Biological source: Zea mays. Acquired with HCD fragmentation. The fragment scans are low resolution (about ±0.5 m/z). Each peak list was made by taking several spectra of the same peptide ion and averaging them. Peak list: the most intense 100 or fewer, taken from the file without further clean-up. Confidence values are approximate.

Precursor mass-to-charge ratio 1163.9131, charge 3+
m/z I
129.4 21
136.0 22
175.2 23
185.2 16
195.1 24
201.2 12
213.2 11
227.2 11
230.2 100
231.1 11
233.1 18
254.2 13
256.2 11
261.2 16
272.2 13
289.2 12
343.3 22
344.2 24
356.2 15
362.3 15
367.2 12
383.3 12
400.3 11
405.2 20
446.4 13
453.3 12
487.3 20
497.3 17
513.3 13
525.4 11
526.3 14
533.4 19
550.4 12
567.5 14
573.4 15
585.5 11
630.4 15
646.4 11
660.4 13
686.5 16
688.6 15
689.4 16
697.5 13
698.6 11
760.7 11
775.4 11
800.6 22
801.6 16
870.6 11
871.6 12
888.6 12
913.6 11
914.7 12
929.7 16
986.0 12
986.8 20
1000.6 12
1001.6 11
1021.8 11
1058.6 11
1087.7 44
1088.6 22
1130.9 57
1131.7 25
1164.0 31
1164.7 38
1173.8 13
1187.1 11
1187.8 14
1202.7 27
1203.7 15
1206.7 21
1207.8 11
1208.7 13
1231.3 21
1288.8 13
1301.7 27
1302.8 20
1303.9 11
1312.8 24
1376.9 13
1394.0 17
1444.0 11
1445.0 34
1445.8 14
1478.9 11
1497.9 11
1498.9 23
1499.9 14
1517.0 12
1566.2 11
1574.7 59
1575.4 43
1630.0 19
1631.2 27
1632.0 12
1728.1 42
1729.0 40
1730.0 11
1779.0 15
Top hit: TQLPYTYYSLPFC[Carbamidomethyl]KPDTIVDSAENLGEVLR 99%
Modified residues: carbamidomethylation on C13 | Elemental formula: C158H241N37O50S | Theoretical neutral mass: 3488.7174 Da | Matched intensity: 38% | Order taken from the database: T1-Q2, P4-L10, P11-K14, P15-I18, G26-L29
Ion assignments:
| m/z | ion |
|---|---|
| 175.2 | y1 +R |
| 573.4 | y5 |
| 686.5 | y6 +L |
| 800.6 | y7 +N |
| 929.7 | y8 +E |
| 1000.6 | y9 +A |
| 1087.7 | y10 +S |
| 1202.7 | y11 +D |
| 1301.7 | y12 +V |
| 1728.1 | y16 |
| 1130.9 | y20^2+ |
| 1574.7 | y27^2+ |
| 1631.2 | y28^2+ +L |
| 230.2 | b2 +TQ |
| 343.3 | b3 +L |
| 1497.9 | y14-H2O |
| 1498.9 | y14-NH3 |
| 1478.9 | b26-H2O^2+ |
| 1394.0 | y24^2+ or b24-H2O^2+ |
| 136.0 | Y immonium |
| 1088.6 | y10 iso1 |
| 1203.7 | y11 iso1 |
| 1302.8 | y12 iso1 |
| 1499.9 | y14-NH3 iso1 |
| 1729.0 | y16 iso1 |